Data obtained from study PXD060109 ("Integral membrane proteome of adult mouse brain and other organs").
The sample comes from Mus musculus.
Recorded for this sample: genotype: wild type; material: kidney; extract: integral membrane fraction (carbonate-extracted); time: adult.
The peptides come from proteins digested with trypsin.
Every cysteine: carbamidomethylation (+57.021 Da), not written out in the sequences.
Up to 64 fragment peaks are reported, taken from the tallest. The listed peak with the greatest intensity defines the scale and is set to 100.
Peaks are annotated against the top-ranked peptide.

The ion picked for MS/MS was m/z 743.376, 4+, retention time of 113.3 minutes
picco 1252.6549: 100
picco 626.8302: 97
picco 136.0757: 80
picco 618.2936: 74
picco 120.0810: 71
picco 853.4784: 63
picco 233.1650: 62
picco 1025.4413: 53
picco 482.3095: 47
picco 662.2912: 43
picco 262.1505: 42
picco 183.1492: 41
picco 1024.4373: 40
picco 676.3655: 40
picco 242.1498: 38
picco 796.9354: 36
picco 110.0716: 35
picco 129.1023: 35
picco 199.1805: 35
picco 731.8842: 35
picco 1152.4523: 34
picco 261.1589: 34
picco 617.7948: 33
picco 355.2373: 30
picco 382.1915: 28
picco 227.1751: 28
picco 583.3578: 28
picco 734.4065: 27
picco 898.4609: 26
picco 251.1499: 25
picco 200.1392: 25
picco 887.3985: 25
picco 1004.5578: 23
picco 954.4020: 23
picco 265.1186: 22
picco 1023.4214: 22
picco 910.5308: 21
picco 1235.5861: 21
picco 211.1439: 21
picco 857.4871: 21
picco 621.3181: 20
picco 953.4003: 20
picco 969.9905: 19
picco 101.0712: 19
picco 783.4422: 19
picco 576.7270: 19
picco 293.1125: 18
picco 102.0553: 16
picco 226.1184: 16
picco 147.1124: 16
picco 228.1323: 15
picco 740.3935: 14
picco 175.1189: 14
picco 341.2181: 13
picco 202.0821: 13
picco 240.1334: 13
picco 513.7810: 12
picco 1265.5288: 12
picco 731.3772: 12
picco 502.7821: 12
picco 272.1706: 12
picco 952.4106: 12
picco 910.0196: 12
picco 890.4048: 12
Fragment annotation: {"Imm-Q": 101.0712, "Imm-E": 102.0553, "Imm-F": 120.0810, "y1": 175.1189, "int. PL-CO": 183.1492, "int. IL-CO": 199.1805, "int. QV-CO": 200.1392, "int. PL": 211.1439, "int. IL": 227.1751, "int. QV": 228.1323, "a2": 233.1650, "int. IQ": 242.1498, "b2": 261.1589, "y2": 272.1706, "int. IQV": 341.2181, "y4": 482.3095, "y9++": 513.7810, "y5": 583.3578, "y11++": 626.8302, "y12++": 676.3655, "y13-NH3++": 731.8842, "y13++": 740.3935, "y7": 783.4422, "y14++": 796.9354, "y15++": 853.4784, "y8": 898.4609, "y16++": 910.0196, "b8": 1023.4214, "b9": 1152.4523, "y11": 1252.6549, "b10": 1265.5288}
Call: FLEDEM(ox)QNEILIQVPEKDAETPLPR - firm
Mods: oxidation on M6
Elemental formula: C130H208N32O45S
Theoretical neutral mass: 2969.4692 Da
Explained intensity: 54%
Cleavages seen: 15 of 24
Protein's organism: Mus musculus
Order taken from the database: F1-L2, E3-N8, P15-E16, A19-E20, P22-L23